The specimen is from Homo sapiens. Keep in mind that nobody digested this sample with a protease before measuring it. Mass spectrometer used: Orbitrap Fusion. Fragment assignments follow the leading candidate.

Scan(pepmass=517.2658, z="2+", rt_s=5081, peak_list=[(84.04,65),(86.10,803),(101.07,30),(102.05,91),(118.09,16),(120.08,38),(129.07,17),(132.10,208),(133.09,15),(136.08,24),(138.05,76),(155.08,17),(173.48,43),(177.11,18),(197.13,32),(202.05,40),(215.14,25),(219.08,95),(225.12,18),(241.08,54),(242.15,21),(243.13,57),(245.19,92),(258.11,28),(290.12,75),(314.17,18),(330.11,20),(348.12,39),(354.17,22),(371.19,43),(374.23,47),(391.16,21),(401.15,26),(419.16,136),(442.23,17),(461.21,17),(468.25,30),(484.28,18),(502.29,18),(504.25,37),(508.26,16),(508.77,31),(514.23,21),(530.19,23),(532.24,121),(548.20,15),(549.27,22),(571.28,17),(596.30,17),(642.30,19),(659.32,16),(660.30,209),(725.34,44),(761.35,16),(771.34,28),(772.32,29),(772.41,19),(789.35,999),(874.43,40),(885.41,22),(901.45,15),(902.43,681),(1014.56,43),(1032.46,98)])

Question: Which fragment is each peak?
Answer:
ion	m/z
y1+ +L	132.10
y2+ +L	245.19
y3+ +E	374.23
y4+ +Q	502.29
b2+ +AM(ox)	219.08
b3+ +A	290.12
b4+ +E	419.16
b5+ +L	532.24
b6+ +Q	660.30
b7+ +E	789.35
b8+ +L	902.43
y4-H2O+	484.28
b2-CH4SO+	155.08
b4-H2O+	401.15
b5-CH4SO+	468.25
b5-H2O+	514.23
b6-CH4SO+	596.30
b6-H2O+	642.30
b7-CH4SO+	725.34
b7-H2O+	771.34
b7-NH3+	772.32
b8-NH3+	885.41
a4+	391.16
a5+	504.25
a7+	761.35
a8+	874.43
precursor-H2O++	508.26
EL-CO internal	215.14
EL-H2O internal	225.12
LQ internal	242.15
EL internal	243.13
QE internal	258.11
AEL internal	314.17
M(ox)AE-H2O internal	330.11
M(ox)AE internal	348.12
ELQ internal	371.19
AELQ internal	442.23
M(ox)AEL internal	461.21
immonium L/I	86.10
immonium Q	101.07
immonium E	102.05

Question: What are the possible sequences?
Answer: AM(ox)AELQELL (confidence 0.99)